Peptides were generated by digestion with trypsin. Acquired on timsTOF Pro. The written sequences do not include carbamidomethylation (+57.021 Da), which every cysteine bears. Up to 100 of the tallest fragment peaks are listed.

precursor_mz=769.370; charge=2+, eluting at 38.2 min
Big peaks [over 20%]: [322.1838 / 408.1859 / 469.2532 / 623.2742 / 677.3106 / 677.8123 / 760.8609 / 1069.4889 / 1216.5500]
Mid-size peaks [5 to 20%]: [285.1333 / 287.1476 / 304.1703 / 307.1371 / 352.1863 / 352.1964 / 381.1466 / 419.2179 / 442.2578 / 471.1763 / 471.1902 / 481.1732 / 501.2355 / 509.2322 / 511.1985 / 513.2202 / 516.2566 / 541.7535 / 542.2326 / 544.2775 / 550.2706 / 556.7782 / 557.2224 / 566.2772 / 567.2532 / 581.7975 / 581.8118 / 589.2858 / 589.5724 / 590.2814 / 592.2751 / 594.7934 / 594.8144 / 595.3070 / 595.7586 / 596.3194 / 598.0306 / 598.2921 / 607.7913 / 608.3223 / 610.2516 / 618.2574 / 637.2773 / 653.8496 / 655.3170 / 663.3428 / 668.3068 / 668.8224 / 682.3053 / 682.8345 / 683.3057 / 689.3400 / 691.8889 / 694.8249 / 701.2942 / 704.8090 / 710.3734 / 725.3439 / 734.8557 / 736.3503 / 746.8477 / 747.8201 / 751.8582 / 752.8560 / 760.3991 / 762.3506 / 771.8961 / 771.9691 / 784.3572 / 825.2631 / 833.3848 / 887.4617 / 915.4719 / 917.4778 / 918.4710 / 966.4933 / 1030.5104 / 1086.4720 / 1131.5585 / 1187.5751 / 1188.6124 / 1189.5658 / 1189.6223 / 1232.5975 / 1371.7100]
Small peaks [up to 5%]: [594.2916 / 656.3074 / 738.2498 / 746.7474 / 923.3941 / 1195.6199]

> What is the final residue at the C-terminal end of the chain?
That is lysine (K).

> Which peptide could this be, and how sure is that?
ALHFGEFLNTTCK, probability 99%

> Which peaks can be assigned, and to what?
307.1371 -> y2; 408.1859 -> y3; 509.2322 -> y4; 623.2742 -> y5; 736.3503 -> y6; 1069.4889 -> y9; 1216.5500 -> y10; 677.3106 -> y11^2+; 322.1838 -> b3; 469.2532 -> b4; 655.3170 -> b6; 915.4719 -> b8; 668.3068 -> y11-H2O^2+; 725.3439 -> y12-NH3^2+; 304.1703 -> b3-H2O; 784.3572 -> b7-H2O; 556.7782 -> b10-H2O^2+; 607.7913 -> b11-NH3^2+; 760.8609 -> parent-NH3^2+; 471.1902 -> internal-HFGE; 677.8123 -> y11^2+ M+1

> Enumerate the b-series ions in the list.
b3, b4, b6 and b8.